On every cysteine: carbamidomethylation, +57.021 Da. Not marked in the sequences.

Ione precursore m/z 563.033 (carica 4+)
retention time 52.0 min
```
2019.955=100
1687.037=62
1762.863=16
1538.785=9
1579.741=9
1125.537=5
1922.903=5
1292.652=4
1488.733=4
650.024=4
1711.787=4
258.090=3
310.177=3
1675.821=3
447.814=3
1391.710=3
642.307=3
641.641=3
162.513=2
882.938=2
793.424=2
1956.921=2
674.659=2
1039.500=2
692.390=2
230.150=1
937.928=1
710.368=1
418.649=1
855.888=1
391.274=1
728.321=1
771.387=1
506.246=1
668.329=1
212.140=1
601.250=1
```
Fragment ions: y2 +YK at 310.177, y4 +CM at 601.250, y8 at 1039.500, y10 +PR at 1292.652, y11 +V at 1391.710, y12 +F at 1538.785, y13 +H at 1675.821, y14 +S at 1762.863, y15 +C at 1922.903, y15 3+ at 641.641, y16 +P at 2019.955, b2 +TK at 230.150, b2-H2O at 212.140, PC internal at 258.090, PCSHFV internal at 728.321
Leading candidate: TKPCSHFVPRPIEVCMYK (confidence 0.99)
PTMs: only the fixed ones
Calculated mass: 2248.0955 Da
Explained intensity: 58%
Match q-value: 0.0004
Measured neutral mass: 2248.103 Da
Order taken from the database: T1-K2, P9-R10, P11-V14, C15-M16, Y17-K18

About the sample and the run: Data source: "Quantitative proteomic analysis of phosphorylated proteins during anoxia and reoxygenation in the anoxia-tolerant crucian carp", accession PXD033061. The sample comes from Carassius carassius. Protease used: trypsin. Source instrument: Q Exactive.